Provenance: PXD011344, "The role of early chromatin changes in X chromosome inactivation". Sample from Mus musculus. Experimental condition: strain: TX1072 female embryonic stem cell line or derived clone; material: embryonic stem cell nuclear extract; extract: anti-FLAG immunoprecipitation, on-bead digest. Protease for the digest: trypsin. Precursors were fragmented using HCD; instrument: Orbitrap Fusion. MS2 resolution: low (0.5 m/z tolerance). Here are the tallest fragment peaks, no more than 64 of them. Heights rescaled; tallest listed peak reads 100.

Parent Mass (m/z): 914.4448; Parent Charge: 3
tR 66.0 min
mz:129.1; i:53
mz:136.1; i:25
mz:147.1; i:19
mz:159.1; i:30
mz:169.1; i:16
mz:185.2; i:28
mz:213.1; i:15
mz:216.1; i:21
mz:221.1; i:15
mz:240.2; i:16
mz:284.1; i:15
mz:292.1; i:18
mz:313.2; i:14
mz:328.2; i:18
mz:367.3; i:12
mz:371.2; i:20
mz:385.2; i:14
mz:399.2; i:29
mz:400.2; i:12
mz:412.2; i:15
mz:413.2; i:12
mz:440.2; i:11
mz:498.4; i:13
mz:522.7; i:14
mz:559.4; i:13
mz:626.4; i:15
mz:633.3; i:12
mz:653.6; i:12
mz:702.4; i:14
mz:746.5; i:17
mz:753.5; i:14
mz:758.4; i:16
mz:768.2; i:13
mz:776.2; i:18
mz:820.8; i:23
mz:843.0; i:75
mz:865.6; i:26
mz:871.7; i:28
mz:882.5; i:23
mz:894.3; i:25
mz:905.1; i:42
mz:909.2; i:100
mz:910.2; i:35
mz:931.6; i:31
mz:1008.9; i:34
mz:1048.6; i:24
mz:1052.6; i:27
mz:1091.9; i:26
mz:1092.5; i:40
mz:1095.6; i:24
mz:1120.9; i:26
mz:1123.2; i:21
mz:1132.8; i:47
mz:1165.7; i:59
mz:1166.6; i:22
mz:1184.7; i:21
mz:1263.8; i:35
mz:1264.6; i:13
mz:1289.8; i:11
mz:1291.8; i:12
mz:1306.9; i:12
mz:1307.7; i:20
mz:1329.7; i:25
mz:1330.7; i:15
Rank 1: KSPVFSDEDSDLDFDIGKLEQQTK (firm, 99%)
Calculated mass: 2740.3079 Da
Protein's organism: Mus musculus
Order taken from the database: K1-S2, D7-D11, L12-I16, G17-K18, E20-T23
Interpreted peaks:
147.1  y1
633.3  y5
746.5  y6
931.6  y8
768.2  y13 2+
1048.6  y18 2+
1091.9  y19 2+
1165.7  y20 2+
1263.8  y22 2+
843.0  y22 3+
216.1  b2
313.2  b3
412.2  b4
559.4  b5
129.1  y1-H2O
1306.9  y11 or y23 2+